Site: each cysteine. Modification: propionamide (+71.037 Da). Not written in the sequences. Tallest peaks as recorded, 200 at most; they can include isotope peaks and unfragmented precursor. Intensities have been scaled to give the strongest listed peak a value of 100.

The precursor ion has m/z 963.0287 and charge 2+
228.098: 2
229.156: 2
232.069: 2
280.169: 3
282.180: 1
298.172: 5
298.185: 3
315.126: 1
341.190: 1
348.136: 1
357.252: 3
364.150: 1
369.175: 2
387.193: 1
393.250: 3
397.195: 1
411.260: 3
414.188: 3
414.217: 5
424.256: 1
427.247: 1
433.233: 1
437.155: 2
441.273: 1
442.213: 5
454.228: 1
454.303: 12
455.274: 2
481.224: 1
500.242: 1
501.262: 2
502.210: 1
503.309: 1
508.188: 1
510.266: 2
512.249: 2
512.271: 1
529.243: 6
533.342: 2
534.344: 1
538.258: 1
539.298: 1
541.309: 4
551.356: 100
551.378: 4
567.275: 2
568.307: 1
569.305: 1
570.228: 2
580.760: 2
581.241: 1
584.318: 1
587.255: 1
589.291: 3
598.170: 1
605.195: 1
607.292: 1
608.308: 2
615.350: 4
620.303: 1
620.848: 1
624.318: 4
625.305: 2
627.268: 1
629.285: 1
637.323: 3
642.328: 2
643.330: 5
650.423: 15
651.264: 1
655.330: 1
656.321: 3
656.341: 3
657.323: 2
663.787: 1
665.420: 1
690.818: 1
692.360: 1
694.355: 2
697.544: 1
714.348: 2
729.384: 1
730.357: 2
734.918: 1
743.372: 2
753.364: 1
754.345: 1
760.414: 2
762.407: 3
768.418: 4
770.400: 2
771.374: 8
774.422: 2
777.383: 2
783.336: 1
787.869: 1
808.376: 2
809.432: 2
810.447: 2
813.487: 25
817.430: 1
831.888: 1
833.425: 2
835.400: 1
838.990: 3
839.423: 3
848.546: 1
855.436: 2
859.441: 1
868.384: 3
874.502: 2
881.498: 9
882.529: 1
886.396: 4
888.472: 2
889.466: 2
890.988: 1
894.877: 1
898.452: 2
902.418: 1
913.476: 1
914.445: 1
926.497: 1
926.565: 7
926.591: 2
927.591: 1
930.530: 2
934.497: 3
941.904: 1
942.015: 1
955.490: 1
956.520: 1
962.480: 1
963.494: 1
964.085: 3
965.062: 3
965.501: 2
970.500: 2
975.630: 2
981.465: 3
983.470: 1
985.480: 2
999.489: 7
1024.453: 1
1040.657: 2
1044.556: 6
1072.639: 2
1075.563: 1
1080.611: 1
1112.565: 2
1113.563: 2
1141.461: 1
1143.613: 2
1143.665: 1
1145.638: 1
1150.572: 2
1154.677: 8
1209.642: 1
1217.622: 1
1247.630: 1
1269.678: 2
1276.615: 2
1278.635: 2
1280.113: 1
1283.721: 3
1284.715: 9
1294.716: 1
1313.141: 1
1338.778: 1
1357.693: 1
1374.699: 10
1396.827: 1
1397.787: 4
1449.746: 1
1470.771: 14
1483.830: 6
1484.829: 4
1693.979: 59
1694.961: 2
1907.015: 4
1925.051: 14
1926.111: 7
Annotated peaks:
357.252 → y3
411.260 → int. PLSL
414.217 → a4
442.213 → b4
454.303 → y4
455.274 → y8-NH3++
529.243 → b5
551.356 → y5
624.318 → b6-H2O
642.328 → b6
650.423 → y6
655.330 → int. PLSLED
743.372 → a7
753.364 → b7-H2O
771.374 → b7
813.487 → y7
838.990 → y15-NH3++
868.384 → b8-H2O
886.396 → b8
926.565 → y8
981.465 → b9-H2O
999.489 → b9
1112.565 → b10
1113.563 → b10 isotope
1154.677 → y10
1283.721 → y11
1374.699 → b12
1396.827 → y12
1483.830 → y13
1484.829 → y13 isotope
1693.979 → y15
1925.051 → precursor
Proposed peptide: GCPLSLEDLLYVPPPLK [0.99]
Theoretical neutral mass: 1924.0380 Da
Explained intensity: 53%
Cleavages seen: 12 of 16
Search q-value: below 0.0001
Protein: Calmodulin-regulated spectrin-associated protein 3 (CAMSAP3, Q9P1Y5)
Residues the ladder does not order: G1-C2, P3-L4, P15-K17

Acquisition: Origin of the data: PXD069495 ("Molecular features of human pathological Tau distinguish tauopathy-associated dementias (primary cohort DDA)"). Organism(s): Homo sapiens. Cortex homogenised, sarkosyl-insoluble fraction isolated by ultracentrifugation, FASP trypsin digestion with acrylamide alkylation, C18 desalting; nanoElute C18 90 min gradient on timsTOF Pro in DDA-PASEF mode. Conditions of this sample: material: cerebral cortex; clinical group: chronic traumatic encephalopathy; extract: sarkosyl-insoluble fraction. The protease here was trypsin. Measurements were performed with timsTOF Pro as the instrument.